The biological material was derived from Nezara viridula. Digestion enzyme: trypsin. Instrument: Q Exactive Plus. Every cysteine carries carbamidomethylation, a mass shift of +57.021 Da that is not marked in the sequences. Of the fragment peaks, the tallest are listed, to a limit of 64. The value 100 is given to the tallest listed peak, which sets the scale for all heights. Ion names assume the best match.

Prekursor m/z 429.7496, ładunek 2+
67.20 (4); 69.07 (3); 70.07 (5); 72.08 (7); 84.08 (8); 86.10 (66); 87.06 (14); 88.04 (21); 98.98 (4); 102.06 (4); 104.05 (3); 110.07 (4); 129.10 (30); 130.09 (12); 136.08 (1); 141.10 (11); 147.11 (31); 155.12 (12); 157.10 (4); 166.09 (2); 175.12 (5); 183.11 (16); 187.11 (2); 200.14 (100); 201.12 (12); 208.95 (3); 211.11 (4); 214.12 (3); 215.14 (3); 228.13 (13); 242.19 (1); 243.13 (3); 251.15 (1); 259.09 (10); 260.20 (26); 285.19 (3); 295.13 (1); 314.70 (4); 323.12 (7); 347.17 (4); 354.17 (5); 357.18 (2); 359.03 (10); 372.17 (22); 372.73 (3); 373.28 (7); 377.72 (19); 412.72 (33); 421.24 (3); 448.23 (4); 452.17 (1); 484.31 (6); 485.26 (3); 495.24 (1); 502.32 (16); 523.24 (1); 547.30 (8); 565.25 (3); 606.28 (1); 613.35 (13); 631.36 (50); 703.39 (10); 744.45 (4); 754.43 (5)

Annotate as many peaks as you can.
m/z 147.11: y1 +K
m/z 260.20: y2 +I
m/z 373.28: y3 +I
m/z 502.32: y4 +E
m/z 631.36: y5 +E
m/z 744.45: y6 +I
m/z 372.73: y6++
m/z 228.13: b2 +NI
m/z 357.18: b3 +E
m/z 129.10: y1-H2O
m/z 130.09: y1-NH3
m/z 242.19: y2-H2O
m/z 484.31: y4-H2O
m/z 613.35: y5-H2O
m/z 211.11: b2-NH3
m/z 87.06: a1
m/z 200.14: a2
m/z 421.24: parent-NH3++
m/z 215.14: internal IE-CO
m/z 243.13: internal IE
m/z 259.09: internal EE
m/z 354.17: internal IEE-H2O
m/z 372.17: internal IEE
m/z 485.26: internal IEEI
m/z 84.08: imm K-NH3
m/z 86.10: imm L/I
m/z 102.06: imm E

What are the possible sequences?
1. NIEEIIK, very strong